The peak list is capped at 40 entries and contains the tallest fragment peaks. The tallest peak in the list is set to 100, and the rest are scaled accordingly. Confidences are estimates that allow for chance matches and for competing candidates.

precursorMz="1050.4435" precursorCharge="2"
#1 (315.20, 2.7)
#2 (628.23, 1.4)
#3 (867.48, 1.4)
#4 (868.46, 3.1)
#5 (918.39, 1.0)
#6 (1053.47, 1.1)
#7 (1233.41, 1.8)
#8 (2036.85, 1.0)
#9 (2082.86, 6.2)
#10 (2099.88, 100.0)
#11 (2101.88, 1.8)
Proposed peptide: TYDTM[Oxidation]C[Carbamidomethyl]TN[Deamidated]NDPNNNLPAK (25%); alternatively TYDTM[Oxidation]C[Carbamidomethyl]TNN[Deamidated]DPNNNLPAK (25%)
The peaks do not settle the modification site.
What each peak is for the first candidate:
precursor 2099.88
y3 315.20
b10 1233.41
y8 867.48
b5 628.23
y16^2 918.39

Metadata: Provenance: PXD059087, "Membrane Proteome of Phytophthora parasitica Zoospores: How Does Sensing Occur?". Sample from Phytophthora nicotianae. Experimental condition: material: zoospore flagella membrane fraction; time: zoospore stage; medium: V8 liquid medium, then 2% water agar for 7 days, zoospores released in water; extract: membrane-enriched (Mem-PER), SDS-PAGE gel band in-gel tryptic digest. Enzymatic digestion was performed using trypsin. Acquisition was done on timsTOF Pro.